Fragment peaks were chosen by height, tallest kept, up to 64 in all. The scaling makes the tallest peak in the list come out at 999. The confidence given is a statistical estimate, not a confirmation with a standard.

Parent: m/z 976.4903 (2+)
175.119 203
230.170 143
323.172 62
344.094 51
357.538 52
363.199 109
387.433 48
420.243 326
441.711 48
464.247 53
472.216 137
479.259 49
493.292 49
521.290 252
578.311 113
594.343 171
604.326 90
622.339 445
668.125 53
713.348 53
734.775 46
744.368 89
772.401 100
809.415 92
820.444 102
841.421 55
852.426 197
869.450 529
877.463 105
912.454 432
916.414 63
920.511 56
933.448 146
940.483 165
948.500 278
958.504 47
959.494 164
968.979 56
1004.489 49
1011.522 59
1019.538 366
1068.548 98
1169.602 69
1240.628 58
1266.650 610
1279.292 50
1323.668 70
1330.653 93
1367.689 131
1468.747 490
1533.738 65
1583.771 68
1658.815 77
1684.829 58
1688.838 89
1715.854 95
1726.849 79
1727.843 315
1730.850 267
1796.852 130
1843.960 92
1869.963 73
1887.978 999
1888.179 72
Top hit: (+304.21)-N(+0.98)TTPTGAAPPAGM(+15.99)TSTR [low, 60%]; or (+304.21)-N(+0.98)TTPTGAAPP(+15.99)AGMTSTR [very low, 20%]; or (+304.21)-N(+0.98)TTPTGAAP(+15.99)PAGMTSTR [very low, 20%]
Positional isomers that this scan does not fully resolve.
Protein match: Microtubule-associated protein 4 (Map4, P27546)
Organism: Mus musculus
Annotated peaks, assuming the first:
1266.650: y14-CH4SO+
869.450: y9-CH4SO+
1468.747: y16-CH4SO+
622.339: b3+
1019.538: b8+
420.243: b1+
948.500: b7+
521.290: b2+
175.119: y1+
594.343: a3+
940.483: y10-CH4SO+
933.448: y9+
1367.689: y15-CH4SO+
363.199: y3+
877.463: b6+
820.444: b5+
772.401: y8-CH4SO+
1068.548: y12-CH4SO+
1330.653: y14+
604.326: b3-H2O+
1658.815: b15-H2O+
1169.602: y13-CH4SO+
916.414: y9-NH3+
323.172: int. PPAG
1011.522: y11-CH4SO+
464.247: y4+
493.292: a2+
1004.489: y10+

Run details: The sample was prepared from Mus musculus. Protease for the digest: trypsin. The instrument used was Orbitrap Fusion Lumos.